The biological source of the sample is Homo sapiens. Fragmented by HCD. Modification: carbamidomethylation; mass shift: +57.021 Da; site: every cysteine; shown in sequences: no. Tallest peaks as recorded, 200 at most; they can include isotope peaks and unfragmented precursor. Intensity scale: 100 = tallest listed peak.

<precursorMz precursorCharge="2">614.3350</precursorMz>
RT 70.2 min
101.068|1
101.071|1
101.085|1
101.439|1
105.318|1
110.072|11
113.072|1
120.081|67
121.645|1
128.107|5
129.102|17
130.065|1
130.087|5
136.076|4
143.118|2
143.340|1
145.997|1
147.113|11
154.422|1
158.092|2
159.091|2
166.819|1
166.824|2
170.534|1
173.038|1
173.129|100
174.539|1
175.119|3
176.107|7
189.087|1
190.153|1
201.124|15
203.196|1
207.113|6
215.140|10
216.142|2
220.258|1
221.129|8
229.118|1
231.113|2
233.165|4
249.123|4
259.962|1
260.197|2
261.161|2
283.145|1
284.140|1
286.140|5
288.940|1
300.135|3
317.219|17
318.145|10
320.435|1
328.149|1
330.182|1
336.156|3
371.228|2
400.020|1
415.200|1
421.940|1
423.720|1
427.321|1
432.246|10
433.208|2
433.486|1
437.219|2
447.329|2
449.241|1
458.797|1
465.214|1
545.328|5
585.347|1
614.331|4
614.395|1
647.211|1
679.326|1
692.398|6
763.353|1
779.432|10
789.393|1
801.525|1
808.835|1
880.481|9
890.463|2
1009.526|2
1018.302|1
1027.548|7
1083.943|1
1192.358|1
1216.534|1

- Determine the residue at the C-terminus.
  Residue: lysine (K).

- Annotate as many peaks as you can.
  y1 = 147.113 | y2 = 260.197 | y3 = 317.219 | y4 = 432.246 | y5 = 545.328 | y6 = 692.398 | y7 = 779.432 | y8 = 880.481 | y9 = 1027.548 | b2 = 201.124 | b4 = 449.241 | y1-H2O = 129.102 | y1-NH3 = 130.087 | b3-H2O = 330.182 | a2 = 173.129 | precursor++ = 614.331 | int. TS = 189.087 | int. FT-CO = 221.129 | int. LD = 229.118 | int. FT-H2O = 231.113 | int. IF-CO = 233.165 | int. FT = 249.123 | int. IF = 261.161 | int. LDG = 286.140 | int. FTS-H2O = 318.145 | int. FTS = 336.156 | int. FLDG = 433.208 | imm. F = 120.081

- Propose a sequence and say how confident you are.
  SIFTSFLDGLK
Est. probability: 99%

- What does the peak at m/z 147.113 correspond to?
  Peak m/z 147.113 -> y1: the last residue (K), charge 1+.

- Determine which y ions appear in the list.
  y1, y2, y3, y4, y5, y6, y7, y8 and y9.

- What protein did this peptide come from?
  Alkyldihydroxyacetonephosphate synthase, peroxisomal (AGPS, O00116), residues 438 to 448.